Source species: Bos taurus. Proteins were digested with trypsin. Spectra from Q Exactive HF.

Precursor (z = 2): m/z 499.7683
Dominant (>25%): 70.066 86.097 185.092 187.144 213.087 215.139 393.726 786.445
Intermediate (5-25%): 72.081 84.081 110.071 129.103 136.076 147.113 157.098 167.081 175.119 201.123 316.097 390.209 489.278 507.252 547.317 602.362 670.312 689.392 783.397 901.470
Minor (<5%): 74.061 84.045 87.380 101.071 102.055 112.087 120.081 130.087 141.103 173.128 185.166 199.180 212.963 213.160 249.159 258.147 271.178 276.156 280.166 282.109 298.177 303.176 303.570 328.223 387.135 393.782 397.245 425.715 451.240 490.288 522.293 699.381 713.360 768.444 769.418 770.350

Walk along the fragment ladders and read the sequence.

Precursor (2+) at m/z 499.7683: neutral mass 997.522 Da.

Stepping through the y ions from the C-terminus, beginning from water plus a proton (19.018):
y1 175.119: +156.101 = R
y2 303.176: +128.057 = Q
y3 390.209: +87.033 = S
y4 489.278: +99.069 = V
y5 602.362: +113.084 = L/I
y6 689.392: +87.030 = S
y7 786.445: +97.053 = P
y8 901.470: +115.025 = D
From the last y ion to the intact peptide (MH+): 97.06 = P

The matched peptide is PDPSLVSQR, calculated mass 997.519 Da. Caveat: nothing in these steps tells L from I.

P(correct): 99%
Explained peaks:
* 70.07 = imm P
* 393.73 = y7²⁺
* 213.09 = b2
* 786.45 = y7
* 185.09 = a2
* 86.10 = imm L/I
* 689.39 = y6
* 489.28 = y4
* 390.21 = y3
* 602.36 = y5
* 175.12 = y1
* 72.08 = imm V
* 201.12 = int(SL)
* 901.47 = y8
* 173.13 = int(SL-CO)
* 101.07 = imm Q
* 280.17 = int(PSL-H2O)
* 298.18 = int(PSL)
* 213.16 = int(LV)
* 397.25 = int(PSLV)
* 185.17 = int(LV-CO)
* 112.09 = imm R-NH3
* 769.42 = y7-NH3
* 84.05 = imm Q-NH3
* 303.18 = y2
* 451.24 = y8²⁺